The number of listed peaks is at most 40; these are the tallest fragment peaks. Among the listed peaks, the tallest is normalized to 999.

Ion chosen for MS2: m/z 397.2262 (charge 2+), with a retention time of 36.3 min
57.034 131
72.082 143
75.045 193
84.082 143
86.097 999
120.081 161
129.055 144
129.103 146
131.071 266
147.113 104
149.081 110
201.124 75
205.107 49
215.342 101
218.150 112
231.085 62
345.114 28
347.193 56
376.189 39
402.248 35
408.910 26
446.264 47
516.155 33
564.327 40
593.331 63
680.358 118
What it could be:
  ISFVEAK, very strong, 99%
Formula: C37H60N8O11
Precursor mass error: -0.4 ppm
Share of listed intensity explained: 64%
Bond coverage: 6 of 6
Order not fixed by the main ion series: none
Peak identities: 147.11 y_1 | 218.15 y_2 | 347.19 y_3 | 446.26 y_4 | 593.33 y_5 | 680.36 y_6 | 201.12 b_2 | 129.10 y_1-H2O | 376.19 int FVE | 72.08 V immonium | 84.08 K-NH3 immonium | 86.10 L/I immonium | 120.08 F immonium

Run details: Source organism: Plasmodium falciparum 3D7. Experimental condition: strain: 3D7. Protein digestion was performed with trypsin. How were the spectra acquired? On Q Exactive HF-X, using HCD.